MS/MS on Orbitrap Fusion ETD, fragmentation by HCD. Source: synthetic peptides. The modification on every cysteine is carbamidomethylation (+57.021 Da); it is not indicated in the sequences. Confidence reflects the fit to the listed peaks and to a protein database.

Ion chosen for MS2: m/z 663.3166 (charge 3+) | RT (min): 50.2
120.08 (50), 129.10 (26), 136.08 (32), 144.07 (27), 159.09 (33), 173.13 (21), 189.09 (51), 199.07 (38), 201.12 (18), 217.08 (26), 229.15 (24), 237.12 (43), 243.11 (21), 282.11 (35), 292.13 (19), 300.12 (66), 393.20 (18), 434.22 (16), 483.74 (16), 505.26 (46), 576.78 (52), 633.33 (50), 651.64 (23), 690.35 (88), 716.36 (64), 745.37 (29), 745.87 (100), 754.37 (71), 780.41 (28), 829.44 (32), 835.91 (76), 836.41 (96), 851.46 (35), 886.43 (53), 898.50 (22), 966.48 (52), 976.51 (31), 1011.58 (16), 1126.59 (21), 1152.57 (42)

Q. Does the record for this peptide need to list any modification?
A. The answer is no.

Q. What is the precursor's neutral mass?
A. Neutral mass = 3 × (m/z − 1.00728) = 1986.928 Da.

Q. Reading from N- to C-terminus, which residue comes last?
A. That is arginine (R).

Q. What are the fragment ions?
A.
434.22 y3
505.26 y4
780.41 y6
851.46 y7
966.48 y8
483.74 y8^2
1152.57 y9
576.78 y9^2
690.35 y11^2
754.37 y12^2
835.91 y13^2
886.43 y14^2
217.08 b2
745.37 y12-H2O^2
745.87 y12-NH3^2
199.07 b2-H2O
300.12 b3-H2O
189.09 a2
243.11 internal QN
292.13 internal YQ
120.08 immonium F
136.08 immonium Y
159.09 immonium W
836.41 y13^2 M+1

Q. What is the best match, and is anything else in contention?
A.
1. DTTYQNLWDAFKAVCR | 99%
Another precursor seems to contribute: IEKVLEWLFISQEQPK (3+, m/z 663.03): y6 716.36, y7 829.44, b7 898.50, y8 976.51, b8 1011.58